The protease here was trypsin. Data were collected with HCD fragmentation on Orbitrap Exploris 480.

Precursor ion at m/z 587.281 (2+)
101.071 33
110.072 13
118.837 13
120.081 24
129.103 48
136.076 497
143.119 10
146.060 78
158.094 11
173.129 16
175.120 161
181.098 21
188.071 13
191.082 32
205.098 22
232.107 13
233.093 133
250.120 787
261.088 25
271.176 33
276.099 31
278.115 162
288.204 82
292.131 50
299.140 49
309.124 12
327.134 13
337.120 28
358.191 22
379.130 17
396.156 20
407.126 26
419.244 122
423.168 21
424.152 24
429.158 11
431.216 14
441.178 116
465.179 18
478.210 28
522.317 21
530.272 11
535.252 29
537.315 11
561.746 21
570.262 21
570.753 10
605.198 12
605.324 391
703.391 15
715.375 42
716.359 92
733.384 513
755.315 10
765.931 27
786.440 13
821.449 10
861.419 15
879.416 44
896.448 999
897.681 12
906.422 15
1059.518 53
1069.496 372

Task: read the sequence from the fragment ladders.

The neutral mass is 1172.547 Da for the 2+ precursor at m/z 587.281.

Take water plus a proton (19.018) as the start and read the y series from the C-terminus:
y1 175.120: +156.102 = R
y2 288.204: +113.084 = L/I
y3 419.244: +131.040 = M
y4 605.324: +186.080 = W
y5 733.384: +128.060 = Q
y6 896.448: +163.064 = Y
y7 1059.518: +163.070 = Y
Spacing between the final y ion and MH+: 114.04 = N

b series, N-terminal residue first, counted from a proton (1.007):
b2 278.115: +277.108 = possibly N + Y
b3 441.178: +163.063 = Y
b5 755.315: +314.137 = possibly Q + W
From the last b ion to the whole peptide (MH+ - H2O): 400.23 = an open gap

Sequence matched: NYYQWMLR (theoretical mass 1172.544 Da). The steps do not tell L from I, so the letters chosen there are not shown by the ladders.

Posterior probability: 99%
Peak assignments:
- immonium Q, 101.071
- immonium Y, 136.076
- y(1)-NH3, 158.094
- y(1), 175.120
- a(2), 250.120
- b(2)-NH3, 261.088
- y(2)-NH3, 271.176
- b(2), 278.115
- y(2), 288.204
- internal YQ, 292.131
- internal YY-CO, 299.140
- internal YY, 327.134
- y(3), 419.244
- b(3)-H2O, 423.168
- b(3)-NH3, 424.152
- b(3), 441.178
- internal YQW, 478.210
- y(4), 605.324
- y(5)-NH3, 716.359
- y(5), 733.384
- b(5), 755.315
- y(6)-NH3, 879.416
- y(6), 896.448
- y(7), 1059.518